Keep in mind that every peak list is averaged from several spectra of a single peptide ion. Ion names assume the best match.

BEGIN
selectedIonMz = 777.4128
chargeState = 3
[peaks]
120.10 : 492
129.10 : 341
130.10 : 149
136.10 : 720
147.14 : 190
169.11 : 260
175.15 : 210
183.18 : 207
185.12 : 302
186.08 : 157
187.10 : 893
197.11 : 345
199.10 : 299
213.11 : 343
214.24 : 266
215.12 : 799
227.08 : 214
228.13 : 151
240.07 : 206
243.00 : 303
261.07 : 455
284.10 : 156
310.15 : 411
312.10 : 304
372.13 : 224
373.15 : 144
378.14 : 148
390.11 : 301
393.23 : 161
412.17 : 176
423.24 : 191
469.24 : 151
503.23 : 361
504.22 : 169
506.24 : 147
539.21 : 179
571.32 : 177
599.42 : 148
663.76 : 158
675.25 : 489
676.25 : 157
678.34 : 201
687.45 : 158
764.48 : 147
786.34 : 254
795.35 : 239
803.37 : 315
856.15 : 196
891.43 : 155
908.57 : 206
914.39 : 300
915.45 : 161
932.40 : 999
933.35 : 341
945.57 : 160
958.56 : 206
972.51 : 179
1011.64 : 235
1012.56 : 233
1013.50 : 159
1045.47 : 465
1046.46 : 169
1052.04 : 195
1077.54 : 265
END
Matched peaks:
mz,ion
147.14,y1 +K
261.07,y3 +GG
390.11,y4 +E
503.23,y5 +L
675.25,y7 +GD
803.37,y8 +Q
932.40,y9 +E
1045.47,y10 +I
215.12,b2 +TL
378.14,b3 +Y
687.45,b6 +PVL
764.48,b14²⁺
914.39,b17²⁺ +QGD
129.10,y1-H2O
243.00,y3-H2O
372.13,y4-H2O
786.34,y8-NH3
197.11,b2-H2O
187.10,a2
136.10,immonium Y
676.25,y7+i
933.35,y9+i
1046.46,y10+i
Proposed peptide: TLYPVLLSNGNLIEQGDLEGGK, 99%
PTMs: none | Formula: C103H168N26O35

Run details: organism=Zea mays. The fragments were produced by HCD. Fragment masses are of low resolution, good to about 0.5 m/z.